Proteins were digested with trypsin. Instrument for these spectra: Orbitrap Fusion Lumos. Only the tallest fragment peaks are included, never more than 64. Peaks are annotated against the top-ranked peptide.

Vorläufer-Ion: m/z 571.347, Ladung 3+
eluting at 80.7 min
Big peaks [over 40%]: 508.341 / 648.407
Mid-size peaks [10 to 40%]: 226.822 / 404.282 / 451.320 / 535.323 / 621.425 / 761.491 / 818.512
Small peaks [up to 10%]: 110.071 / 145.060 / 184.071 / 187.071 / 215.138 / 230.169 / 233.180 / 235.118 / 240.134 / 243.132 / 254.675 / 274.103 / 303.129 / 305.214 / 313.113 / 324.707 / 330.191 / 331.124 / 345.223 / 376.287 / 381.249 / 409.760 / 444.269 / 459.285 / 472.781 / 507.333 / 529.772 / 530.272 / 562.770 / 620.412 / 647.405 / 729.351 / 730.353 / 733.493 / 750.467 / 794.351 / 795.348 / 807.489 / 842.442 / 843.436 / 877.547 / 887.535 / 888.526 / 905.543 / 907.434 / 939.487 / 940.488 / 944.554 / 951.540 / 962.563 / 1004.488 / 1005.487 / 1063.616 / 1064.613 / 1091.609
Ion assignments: 451.320 (y1+ +K(tmtpro)) | 508.341 (y2+ +G) | 254.675 (y2++) | 621.425 (y3+ +L) | 750.467 (y4+ +E) | 807.489 (y5+ +G) | 951.540 (y7+ +GS) | 404.282 (b1+ +(tmtpro)-V) | 535.323 (b2+ +M) | 648.407 (b3+ +L) | 761.491 (b4+ +L) | 818.512 (b5+ +G) | 905.543 (b6+ +S) | 962.563 (b7+ +G) | 1091.609 (b8+ +E) | 887.535 (b6-H2O+) | 944.554 (b7-H2O+) | 376.287 (a1+) | 507.333 (a2+) | 620.412 (a3+) | 733.493 (a4+) | 877.547 (a6+) | 1063.616 (a8+) | 145.060 (int GS) | 187.071 (int GE) | 215.138 (int EL-CO) | 243.132 (int EL) | 274.103 (int SGE) | 331.124 (int GSGE) | 305.214 (cleaved tag) | 1064.613 (a8+ isotope)
Assignment: (tmtpro)-VMLLGSGELGK(tmtpro)
Est. probability: 0.99
Explained intensity: 75%
Measured neutral mass: 1711.019 Da
Residues the ladder does not order: none